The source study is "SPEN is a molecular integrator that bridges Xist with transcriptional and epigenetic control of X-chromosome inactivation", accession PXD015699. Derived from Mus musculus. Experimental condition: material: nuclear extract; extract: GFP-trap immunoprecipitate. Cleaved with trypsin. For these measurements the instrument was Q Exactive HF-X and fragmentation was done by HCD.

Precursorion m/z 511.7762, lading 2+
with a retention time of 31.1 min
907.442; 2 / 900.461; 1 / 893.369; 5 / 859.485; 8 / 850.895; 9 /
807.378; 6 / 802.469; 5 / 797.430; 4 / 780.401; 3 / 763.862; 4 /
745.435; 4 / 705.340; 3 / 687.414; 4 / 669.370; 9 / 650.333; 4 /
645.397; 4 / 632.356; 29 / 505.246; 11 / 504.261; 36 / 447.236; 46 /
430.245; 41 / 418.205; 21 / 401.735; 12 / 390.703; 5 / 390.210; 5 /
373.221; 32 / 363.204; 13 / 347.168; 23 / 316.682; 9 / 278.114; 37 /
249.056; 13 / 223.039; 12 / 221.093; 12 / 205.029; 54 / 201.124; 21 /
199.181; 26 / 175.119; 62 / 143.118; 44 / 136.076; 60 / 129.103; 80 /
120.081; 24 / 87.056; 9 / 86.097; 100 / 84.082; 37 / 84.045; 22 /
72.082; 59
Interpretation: YGGLKMPTR, probability 0.99
PTMs: none
Chemical formula: C45H75N13O12S
Backbone bonds with an ion: 7 of 8
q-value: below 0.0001
Organism: Mus musculus
Residues the ladder does not order: P7-T8
Labelled peaks:
- Imm-L/I, 86.097
- y1, 175.119
- Imm-Y, 136.076
- y8^2, 430.245
- b3, 278.114
- Imm-K-NH3, 84.082
- y4, 504.261
- y3, 373.221
- y5, 632.356
- b2, 221.093
- y7^2, 401.735
- y5^2, 316.682
- y8, 859.485
- y7, 802.469
- b6, 650.333
- y6, 745.435